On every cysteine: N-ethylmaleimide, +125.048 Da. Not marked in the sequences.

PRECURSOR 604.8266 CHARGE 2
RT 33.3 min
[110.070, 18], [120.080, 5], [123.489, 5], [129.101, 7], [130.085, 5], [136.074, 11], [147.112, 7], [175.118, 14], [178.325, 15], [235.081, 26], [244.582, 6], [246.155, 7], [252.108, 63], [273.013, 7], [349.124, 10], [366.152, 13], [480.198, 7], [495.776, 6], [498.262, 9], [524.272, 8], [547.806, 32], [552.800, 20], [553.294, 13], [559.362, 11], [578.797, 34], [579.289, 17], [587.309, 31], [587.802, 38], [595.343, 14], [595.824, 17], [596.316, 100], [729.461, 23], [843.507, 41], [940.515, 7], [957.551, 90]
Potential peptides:
  NHNNGLTLVAR (prob. 99%)
Modifications: none
Theoretical neutral mass: 1207.6422 Da
Precursor mass error: -2.9 ppm
Bond coverage: 7 of 10
Neutral mass: 1207.639 Da
Specificity: one end was not made by the enzyme
Order not shown by the fragments: G5-L6, T7-V9
Fragment assignments: 175.118 -> y1; 246.155 -> y2; 559.362 -> y5; 729.461 -> y7; 843.507 -> y8; 957.551 -> y9; 547.806 -> y10^2; 252.108 -> b2; 366.152 -> b3; 480.198 -> b4; 940.515 -> y9-NH3; 235.081 -> b2-NH3; 349.124 -> b3-NH3; 595.824 -> prec-H2O^2; 596.316 -> prec-NH3^2; 110.070 -> immonium H

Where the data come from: The study covers Yarrowia lipolytica and Rhodotorula toruloides. Experimental condition: strain: IFO0880; material: cells; method: label-free data-dependent acquisition, Orbitrap Fusion Lumos. Protease: trypsin. The experiment used HCD for fragmentation.